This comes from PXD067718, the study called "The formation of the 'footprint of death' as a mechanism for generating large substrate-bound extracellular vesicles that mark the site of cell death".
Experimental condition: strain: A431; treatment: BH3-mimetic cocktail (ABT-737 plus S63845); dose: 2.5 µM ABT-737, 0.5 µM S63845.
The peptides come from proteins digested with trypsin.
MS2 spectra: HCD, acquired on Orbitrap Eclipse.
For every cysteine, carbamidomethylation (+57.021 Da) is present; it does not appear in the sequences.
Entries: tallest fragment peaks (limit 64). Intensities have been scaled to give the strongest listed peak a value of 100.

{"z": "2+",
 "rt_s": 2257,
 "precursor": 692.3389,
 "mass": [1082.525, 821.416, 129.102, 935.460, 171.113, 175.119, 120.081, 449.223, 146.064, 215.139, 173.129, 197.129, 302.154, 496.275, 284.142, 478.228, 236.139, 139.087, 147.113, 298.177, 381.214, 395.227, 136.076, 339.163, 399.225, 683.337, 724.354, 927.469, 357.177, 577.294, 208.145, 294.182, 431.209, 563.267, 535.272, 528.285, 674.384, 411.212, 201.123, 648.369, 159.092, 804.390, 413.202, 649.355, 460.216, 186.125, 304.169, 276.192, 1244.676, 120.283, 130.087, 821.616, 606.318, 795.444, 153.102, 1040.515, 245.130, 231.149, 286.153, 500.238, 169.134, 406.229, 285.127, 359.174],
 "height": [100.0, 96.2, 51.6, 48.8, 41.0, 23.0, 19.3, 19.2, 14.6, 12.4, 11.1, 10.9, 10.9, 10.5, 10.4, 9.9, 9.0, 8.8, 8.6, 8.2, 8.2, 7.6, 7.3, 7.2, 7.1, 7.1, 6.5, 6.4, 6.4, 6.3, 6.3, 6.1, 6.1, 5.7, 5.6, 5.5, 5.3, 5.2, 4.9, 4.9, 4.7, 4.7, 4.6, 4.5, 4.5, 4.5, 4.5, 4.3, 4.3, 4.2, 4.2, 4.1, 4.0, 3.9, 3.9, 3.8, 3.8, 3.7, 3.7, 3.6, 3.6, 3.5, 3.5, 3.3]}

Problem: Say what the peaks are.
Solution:
175.119: y1 +R
478.228: y4 +TSD
577.294: y5 +V
821.416: y7 +PF
411.212: y7^2+
935.460: y8 +N
1082.525: y9 +F
302.154: b2 +[Acetyl]-MK
449.223: b3 +F
563.267: b4 +N
460.216: y4-H2O
804.390: y7-NH3
284.142: b2-H2O
285.127: b2-NH3
431.209: b3-H2O
146.064: a1
535.272: a4
683.337: p-H2O^2+
173.129: int. VT-CO
201.123: int. VT
245.130: int. PF
359.174: int. FNP
120.081: immonium F

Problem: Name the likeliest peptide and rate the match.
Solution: [Acetyl]-MKFNPFVTSDR
Match probability: 99%

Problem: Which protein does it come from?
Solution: Ribosomal protein uL24-like (RPL26L1, Q9UNX3), residues 1 to 11 (not unique: other genes encoding it, 1).

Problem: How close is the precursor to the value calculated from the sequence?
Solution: That is an error of -1.5 ppm, since the calculated m/z is 692.3399.

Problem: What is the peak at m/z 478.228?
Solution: The peak at m/z 478.228 is assigned to y4, which represents the last 4 residues (TSDR), charge 1+.

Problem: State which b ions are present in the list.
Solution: b2, b3 and b4.